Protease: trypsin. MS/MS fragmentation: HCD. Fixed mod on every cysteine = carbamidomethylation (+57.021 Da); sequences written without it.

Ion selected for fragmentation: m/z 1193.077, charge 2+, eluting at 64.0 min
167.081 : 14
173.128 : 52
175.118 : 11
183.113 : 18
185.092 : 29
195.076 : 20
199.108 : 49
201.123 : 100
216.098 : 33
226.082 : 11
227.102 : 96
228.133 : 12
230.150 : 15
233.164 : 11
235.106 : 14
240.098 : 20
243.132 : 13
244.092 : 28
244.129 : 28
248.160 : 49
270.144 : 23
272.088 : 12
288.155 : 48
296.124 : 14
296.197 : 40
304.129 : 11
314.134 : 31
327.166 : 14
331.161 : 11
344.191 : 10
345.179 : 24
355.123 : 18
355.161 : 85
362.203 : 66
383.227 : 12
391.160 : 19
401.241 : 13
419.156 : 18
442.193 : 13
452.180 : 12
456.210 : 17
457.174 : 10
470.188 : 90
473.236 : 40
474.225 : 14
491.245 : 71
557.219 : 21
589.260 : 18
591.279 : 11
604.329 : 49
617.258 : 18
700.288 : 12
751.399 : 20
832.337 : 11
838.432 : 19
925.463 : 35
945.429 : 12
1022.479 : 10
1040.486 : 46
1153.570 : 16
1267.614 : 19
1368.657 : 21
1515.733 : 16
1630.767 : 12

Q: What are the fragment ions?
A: y2 at 248.160; y3 at 362.203; y4 at 491.245; y5 at 604.329; y6 at 751.399; y7 at 838.432; y8 at 925.463; y9 at 1040.486; y10 at 1153.570; y11 at 1267.614; y12 at 1368.657; y13 at 1515.733; y14 at 1630.767; b2 at 201.123; b4 at 401.241; y2-H2O at 230.150; y3-H2O at 344.191; y3-NH3 at 345.179; y4-H2O at 473.236; y9-H2O at 1022.479; b2-H2O at 183.113; b3-H2O at 296.197; b4-H2O at 383.227; a2 at 173.128; int. SP-H2O at 167.081; int. SP at 185.092; int. PE-CO at 199.108; int. TN at 216.098; int. PE at 227.102; int. NI at 228.133; int. SF at 235.106; int. IE at 243.132; int. QD at 244.092; int. SIS-H2O at 270.144; int. SIS at 288.155; int. SPE-H2O at 296.124; int. SPE at 314.134; int. PEQ at 355.161; int. QDF at 391.160; int. SPEQ at 442.193; int. PEQD at 470.188; int. PEQDF at 617.258

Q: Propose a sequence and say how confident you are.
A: ISISPEQDFTNIDSSFIENTK
Confidence: 99%